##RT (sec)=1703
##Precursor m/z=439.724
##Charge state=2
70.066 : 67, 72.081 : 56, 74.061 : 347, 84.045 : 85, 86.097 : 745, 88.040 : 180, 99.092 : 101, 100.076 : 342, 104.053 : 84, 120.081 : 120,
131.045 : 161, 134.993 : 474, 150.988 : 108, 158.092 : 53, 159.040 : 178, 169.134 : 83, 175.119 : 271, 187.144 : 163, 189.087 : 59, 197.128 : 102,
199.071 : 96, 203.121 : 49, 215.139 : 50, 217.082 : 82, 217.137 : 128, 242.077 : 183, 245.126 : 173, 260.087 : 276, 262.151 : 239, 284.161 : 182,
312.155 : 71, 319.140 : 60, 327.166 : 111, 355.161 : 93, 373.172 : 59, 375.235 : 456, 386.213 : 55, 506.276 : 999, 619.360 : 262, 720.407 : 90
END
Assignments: {"74.061": "Imm-T", "86.097": "Imm-L/I", "88.040": "Imm-D", "104.053": "Imm-M", "131.045": "a1", "158.092": "y1-NH3", "159.040": "b1", "175.119": "y1", "187.144": "int. TL-CO", "197.128": "int. TL-H2O", "215.139": "int. TL", "242.077": "b2-H2O", "245.126": "y2-NH3", "260.087": "b2", "262.151": "y2", "355.161": "b3-H2O", "373.172": "b3", "375.235": "y3", "506.276": "y4", "619.360": "y5", "720.407": "y6"}
Candidates:
1. (carb)-DTLMISR - 0.90
Modifications: carbamylation on the N-terminus | Chemical formula: C35H63N11O13S | Matched intensity: 69% | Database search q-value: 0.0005 | Neutral mass: 877.433 Da | Residues the ladder does not order: none

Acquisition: The sample material stems from Mus musculus. The study asks how the GPCR Gpr54, activated by kisspeptin-10 (Kp-10), controls Src kinase activity in osteoclasts. Gpr54 was immunoprecipitated from RAW264.7 macrophage lysates with or without 20 minutes of Kp-10 treatment, and co-precipitated proteins, especially phosphatases, were identified by label-free mass spectrometry. The sample: strain: RAW264.7; material: macrophage cell line whole-cell lysate; time: 20 minutes; extract: anti-Gpr54 immunoprecipitation, on-bead tryptic digest. The protease here was trypsin. MS instrument: Q Exactive | fragmentation: HCD.